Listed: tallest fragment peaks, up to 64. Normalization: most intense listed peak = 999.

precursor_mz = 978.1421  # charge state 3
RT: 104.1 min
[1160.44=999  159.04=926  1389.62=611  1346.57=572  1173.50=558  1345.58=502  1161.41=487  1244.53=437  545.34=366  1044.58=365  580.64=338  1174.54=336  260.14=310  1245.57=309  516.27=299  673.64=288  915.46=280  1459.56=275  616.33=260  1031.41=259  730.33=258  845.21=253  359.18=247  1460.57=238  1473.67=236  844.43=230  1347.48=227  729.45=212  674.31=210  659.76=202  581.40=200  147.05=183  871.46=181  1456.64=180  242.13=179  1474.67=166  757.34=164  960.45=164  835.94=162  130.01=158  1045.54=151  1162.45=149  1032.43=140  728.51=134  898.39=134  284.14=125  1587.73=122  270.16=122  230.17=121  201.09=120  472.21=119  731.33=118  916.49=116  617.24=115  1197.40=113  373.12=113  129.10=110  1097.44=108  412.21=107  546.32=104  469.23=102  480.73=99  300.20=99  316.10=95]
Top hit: M[Oxidation]DPTRGQSAAEWLQTAEEADIAWVLK [almost certain, 99%]
Matched intensity: 81%
Backbone bonds with an ion: 18 of 25
Order taken from the database: M1-G6, Q7-A9
Fragment annotation:
m/z 129.10: y1-H2O
m/z 130.01: y1-NH3
m/z 147.05: y1
m/z 159.04: immonium W
m/z 242.13: y2-H2O
m/z 260.14: y2
m/z 359.18: y3
m/z 480.73: b9^2
m/z 516.27: b10^2
m/z 545.34: y4
m/z 546.32: y4 13C
m/z 580.64: b11^2
m/z 616.33: y5
m/z 673.64: b12^2 or y12^2
m/z 674.31: b6
m/z 728.51: y13-H2O^2
m/z 729.45: y6
m/z 730.33: b13^2
m/z 835.94: b15-H2O^2
m/z 844.43: y7
m/z 845.21: b15^2
m/z 871.46: b16-H2O^2 or b8-H2O
m/z 898.39: y8-NH3
m/z 915.46: y8
m/z 916.49: y8 13C
m/z 960.45: b9
m/z 1031.41: b10
m/z 1032.43: b10 13C
m/z 1044.58: y9
m/z 1045.54: y9 13C
m/z 1160.44: b11
m/z 1161.41: b11 13C
m/z 1173.50: y10
m/z 1174.54: y10 13C
m/z 1244.53: y11
m/z 1245.57: y11 13C
m/z 1345.58: y12
m/z 1346.57: b12
m/z 1347.48: b12 13C
m/z 1456.64: y13-NH3
m/z 1459.56: b13
m/z 1460.57: b13 13C
m/z 1473.67: y13
m/z 1474.67: y13 13C
m/z 1587.73: b14

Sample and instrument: The protease here was trypsin. Fragmentation was carried out by HCD, with Orbitrap Fusion as the instrument. Low-resolution MS/MS; allow 0.5 m/z on fragment masses.